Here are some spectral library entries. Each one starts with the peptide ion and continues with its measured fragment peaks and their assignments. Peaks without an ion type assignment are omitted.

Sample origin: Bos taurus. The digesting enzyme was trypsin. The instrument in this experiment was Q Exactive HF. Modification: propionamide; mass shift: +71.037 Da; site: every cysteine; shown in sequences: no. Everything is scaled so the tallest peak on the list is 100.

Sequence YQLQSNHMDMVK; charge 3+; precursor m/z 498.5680
mass: 110.07; rel_int: 5; label: H immonium
mass: 129.10; rel_int: 12; label: y1-18
mass: 130.09; rel_int: 11; label: y1-17
mass: 136.08; rel_int: 100; label: Y immonium
mass: 147.11; rel_int: 19; label: y1
mass: 214.16; rel_int: 3; label: int(QL-28)
mass: 242.15; rel_int: 8; label: int(QL)
mass: 246.18; rel_int: 5; label: y2
mass: 275.10; rel_int: 6; label: b2-17
mass: 292.13; rel_int: 16; label: b2
mass: 377.22; rel_int: 6; label: y3
mass: 481.22; rel_int: 5; label: y8^2+
mass: 492.25; rel_int: 5; label: y4
mass: 536.24; rel_int: 7; label: y9-18^2+
mass: 536.73; rel_int: 12; label: y9-17^2+
mass: 545.25; rel_int: 3; label: y9^2+
mass: 593.28; rel_int: 3; label: y10-17^2+
mass: 601.79; rel_int: 13; label: y10^2+
mass: 623.28; rel_int: 5; label: y5
mass: 656.81; rel_int: 2; label: y11-18^2+
mass: 657.30; rel_int: 18; label: y11-17^2+
mass: 760.34; rel_int: 4; label: y6
mass: 961.41; rel_int: 11; label: y8
Match probability: 99%